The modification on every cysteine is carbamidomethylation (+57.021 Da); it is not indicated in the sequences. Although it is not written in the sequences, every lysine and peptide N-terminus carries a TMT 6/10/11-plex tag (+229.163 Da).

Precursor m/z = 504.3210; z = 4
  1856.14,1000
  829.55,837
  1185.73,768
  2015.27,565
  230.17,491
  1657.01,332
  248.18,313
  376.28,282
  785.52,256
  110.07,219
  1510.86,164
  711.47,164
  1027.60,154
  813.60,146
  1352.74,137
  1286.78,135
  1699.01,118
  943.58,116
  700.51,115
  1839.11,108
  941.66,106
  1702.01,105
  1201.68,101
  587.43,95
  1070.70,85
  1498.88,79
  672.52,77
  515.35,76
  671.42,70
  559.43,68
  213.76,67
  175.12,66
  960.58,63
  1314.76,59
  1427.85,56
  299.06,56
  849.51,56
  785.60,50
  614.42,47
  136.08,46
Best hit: KLLQEDTPVRK (confident, 99%)
Chemical formula: C82[13C]12H163N20[15N]3O24 | Theoretical neutral mass: 2013.2555 Da | Bonds covered: 8 of 10 | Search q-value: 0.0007 | Protein: Isoform 3 of Periostin (POSTN, Q15063-3) | Location: 751-761 | Species: Homo sapiens
Fragment matches: y_5+ at 829.55; b_6+ at 1185.73; tag ion at 230.17; y_1+ at 376.28; y_4-NH3+ at 711.47; b_3+ at 813.60; b_7+ at 1286.78; b_2+ at 700.51; b_4+ at 941.66; y_8+ at 1201.68; b_1+ at 587.43; b_5+ at 1070.70; a_2+ at 672.52; y_2-NH3+ at 515.35; a_1+ at 559.43; y_9+ at 1314.76; y_10+ at 1427.85; a_3+ at 785.60; y_3-NH3+ at 614.42

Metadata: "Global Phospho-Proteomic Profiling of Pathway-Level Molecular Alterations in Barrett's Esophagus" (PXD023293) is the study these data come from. Sample organism: Homo sapiens. Recorded for this sample: material: esophageal biopsy; multiplexed: Barrett's esophagus, paired adjacent normal and non-Barrett's control biopsies. Digestion enzyme: trypsin. Acquisition was done on Q Exactive HF-X. Charge deconvolution was applied to those fragments whose charge was readable.